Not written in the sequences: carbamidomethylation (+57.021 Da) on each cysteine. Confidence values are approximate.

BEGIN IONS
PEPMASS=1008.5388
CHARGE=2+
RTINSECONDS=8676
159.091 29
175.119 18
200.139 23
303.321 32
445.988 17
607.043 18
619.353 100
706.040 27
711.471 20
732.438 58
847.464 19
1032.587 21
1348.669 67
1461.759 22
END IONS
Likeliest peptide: VVGGIELDSDALDIPAYLR
Confidence: 90%
Modified residues: none
Molecular formula: C90H146N22O30
Monoisotopic mass: 2015.0575 Da
Precursor error: +2.7 ppm
Cleavages seen: 6 of 18
Residues whose order the peaks leave open: V1-E6, D8-L12, P15-L18
Peak labels: 175.119 -> y1; 619.353 -> y5; 732.438 -> y6; 847.464 -> y7; 1348.669 -> y12; 1461.759 -> y13

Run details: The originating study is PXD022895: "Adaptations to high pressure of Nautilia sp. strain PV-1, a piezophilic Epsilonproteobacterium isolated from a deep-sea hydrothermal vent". The biological source of the sample is Nautilia sp. PV-1. Experimental condition: strain: PV-1; material: cells; genome: NZ_CP026530. Cleavage enzyme: trypsin. For these measurements the instrument was Q Exactive HF.